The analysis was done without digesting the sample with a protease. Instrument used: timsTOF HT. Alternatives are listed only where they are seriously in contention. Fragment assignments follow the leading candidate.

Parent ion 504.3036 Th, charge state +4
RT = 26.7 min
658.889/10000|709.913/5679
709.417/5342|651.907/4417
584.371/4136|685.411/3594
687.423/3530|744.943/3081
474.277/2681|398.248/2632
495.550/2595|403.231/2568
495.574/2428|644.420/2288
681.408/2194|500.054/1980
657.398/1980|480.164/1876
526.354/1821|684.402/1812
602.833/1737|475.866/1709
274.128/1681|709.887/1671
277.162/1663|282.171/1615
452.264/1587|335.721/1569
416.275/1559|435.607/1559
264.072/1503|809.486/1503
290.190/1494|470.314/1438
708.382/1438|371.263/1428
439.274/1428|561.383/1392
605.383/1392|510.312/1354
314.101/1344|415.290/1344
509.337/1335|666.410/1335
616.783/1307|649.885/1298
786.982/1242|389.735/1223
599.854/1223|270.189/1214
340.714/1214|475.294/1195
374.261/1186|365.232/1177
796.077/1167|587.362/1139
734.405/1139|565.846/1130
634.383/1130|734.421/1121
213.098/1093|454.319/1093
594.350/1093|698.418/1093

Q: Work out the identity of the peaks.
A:
403.231 y3 +LRD
587.362 y5 +LA
684.402 y6 +P
658.889 y11^2
709.417 y12^2 +T
744.943 y13^2 +A
270.189 b2 +RI
398.248 b3 +Q
526.354 b4 +K
698.418 b6 +AT
584.371 b10^2
649.885 y11-18^2
290.190 b5-18^2
681.408 b6-17
340.714 b6-18^2
657.398 b11-17^2
500.054 p-17^4
709.913 y12^2 M+1

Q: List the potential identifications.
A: RIQKATLSRLYPLALRD
How sure: very high

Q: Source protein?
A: Peroxisome assembly protein 26 (Pex26, Q8BGI5), residues 289 to 305.

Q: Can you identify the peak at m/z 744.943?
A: The ion y13^2 accounts for m/z 744.943: the last 13 residues (ATLSRLYPLALRD), charge 2+.